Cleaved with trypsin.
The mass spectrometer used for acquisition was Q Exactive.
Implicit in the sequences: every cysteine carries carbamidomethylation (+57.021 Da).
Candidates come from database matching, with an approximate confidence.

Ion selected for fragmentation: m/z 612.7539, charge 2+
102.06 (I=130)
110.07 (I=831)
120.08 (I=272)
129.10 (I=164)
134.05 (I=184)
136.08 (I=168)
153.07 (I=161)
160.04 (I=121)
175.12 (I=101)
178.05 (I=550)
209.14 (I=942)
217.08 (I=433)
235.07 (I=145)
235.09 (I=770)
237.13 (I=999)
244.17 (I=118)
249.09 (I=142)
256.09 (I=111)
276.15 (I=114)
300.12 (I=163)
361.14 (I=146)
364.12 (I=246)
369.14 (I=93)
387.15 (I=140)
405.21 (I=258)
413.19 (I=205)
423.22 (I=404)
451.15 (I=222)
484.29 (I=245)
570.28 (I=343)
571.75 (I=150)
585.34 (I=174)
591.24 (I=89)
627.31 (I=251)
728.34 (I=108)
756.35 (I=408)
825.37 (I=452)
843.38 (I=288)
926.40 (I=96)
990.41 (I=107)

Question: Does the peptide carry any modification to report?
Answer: Yes. Modification(s): oxidation on M8.

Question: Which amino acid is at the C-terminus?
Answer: Aspartate, symbol D.

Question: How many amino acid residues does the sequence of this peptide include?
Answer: 10 residues in total.

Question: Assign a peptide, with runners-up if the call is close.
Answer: HVWFGESM(ox)TD
Probability: 0.99

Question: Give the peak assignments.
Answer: 237.13 b2, 209.14 a2, 110.07 Imm-H, 235.09 y2, 825.37 b7-H2O, 217.08 y2-H2O, 756.35 b6, 423.22 b3, 570.28 b4, 843.38 b7, 120.08 Imm-F, 405.21 b3-H2O, 627.31 b5, 364.12 y3-H2O, 451.15 y4-H2O, 413.19 b7-H2O^2+, 134.05 y1, 235.07 internal-SM(ox), 249.09 internal-M(ox)T, 102.06 Imm-E, 990.41 b8

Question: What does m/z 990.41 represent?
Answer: The peak at m/z 990.41 is the ion b8, which here means the first 8 residues (HVWFGESM), charge 1+.

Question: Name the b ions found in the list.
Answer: b2, b3, b4, b5, b6, b7 and b8.

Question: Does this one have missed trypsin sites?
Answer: Missed cleavages: none.

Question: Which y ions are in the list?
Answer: y1 and y2.